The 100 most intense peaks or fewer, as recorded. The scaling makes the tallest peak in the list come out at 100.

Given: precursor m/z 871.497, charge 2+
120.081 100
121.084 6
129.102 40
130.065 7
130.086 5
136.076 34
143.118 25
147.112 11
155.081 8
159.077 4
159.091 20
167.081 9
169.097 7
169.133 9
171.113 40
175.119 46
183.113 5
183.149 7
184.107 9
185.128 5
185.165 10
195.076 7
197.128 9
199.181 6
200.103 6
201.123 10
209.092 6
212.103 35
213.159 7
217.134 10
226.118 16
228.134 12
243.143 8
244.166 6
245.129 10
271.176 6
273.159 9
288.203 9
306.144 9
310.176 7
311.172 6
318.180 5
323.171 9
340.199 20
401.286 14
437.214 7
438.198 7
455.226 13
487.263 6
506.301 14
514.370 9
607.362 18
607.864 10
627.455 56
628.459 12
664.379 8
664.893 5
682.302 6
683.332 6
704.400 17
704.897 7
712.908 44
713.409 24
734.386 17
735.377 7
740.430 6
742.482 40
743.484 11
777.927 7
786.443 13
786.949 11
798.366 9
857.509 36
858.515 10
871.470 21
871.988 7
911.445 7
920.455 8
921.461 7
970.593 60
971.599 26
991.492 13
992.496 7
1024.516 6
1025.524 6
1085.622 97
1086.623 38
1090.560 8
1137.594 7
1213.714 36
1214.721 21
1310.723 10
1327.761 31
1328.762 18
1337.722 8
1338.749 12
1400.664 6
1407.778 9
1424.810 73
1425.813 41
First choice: VAFPNKDLDDLIILR (0.99)
Elemental formula: C80H132N20O23; Calculated monoisotopic mass: 1740.9774 Da; Explained intensity: 70%; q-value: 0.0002; Source protein: Glutamate--tRNA ligase (gltX, A0A1I7NFV5); Location: 168-182; Precursor neutral mass: 1740.979 Da
Matched peaks: 120.081 [immonium F], 121.084 [immonium F 13C], 143.118 [a2], 171.113 [b2], 175.119 [y1], 184.107 [internal PN-CO], 212.103 [internal PN], 217.134 [internal FP-CO], 243.143 [internal NK], 245.129 [internal FP], 271.176 [y2-NH3], 288.203 [y2], 318.180 [b3], 340.199 [internal PNK], 401.286 [y3], 455.226 [internal PNKD], 487.263 [internal FPNK], 514.370 [y4], 607.362 [y10(2+)], 607.864 [y10(2+) 13C], 627.455 [y5], 628.459 [y5 13C], 664.379 [y11(2+)], 683.332 [internal PNKDLD], 704.400 [y12-NH3(2+)], 704.897 [y12-NH3(2+) 13C], 712.908 [y12(2+)], 713.409 [y12(2+) 13C], 742.482 [y6], 743.484 [y6 13C], 777.927 [y13-NH3(2+)], 786.443 [y13(2+)], 786.949 [y13(2+) 13C], 857.509 [y7], 858.515 [y7 13C], 970.593 [y8], 971.599 [y8 13C], 1085.622 [y9], 1086.623 [y9 13C], 1213.714 [y10], 1214.721 [y10 13C], 1310.723 [y11-NH3], 1327.761 [y11], 1328.762 [y11 13C], 1407.778 [y12-NH3], 1424.810 [y12], 1425.813 [y12 13C]

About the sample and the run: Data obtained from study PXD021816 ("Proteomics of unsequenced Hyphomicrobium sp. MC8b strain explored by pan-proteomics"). The sample material stems from Hyphomicrobium sp. MC8b. Peptides were generated by digestion with trypsin. Data were collected on Q Exactive HF.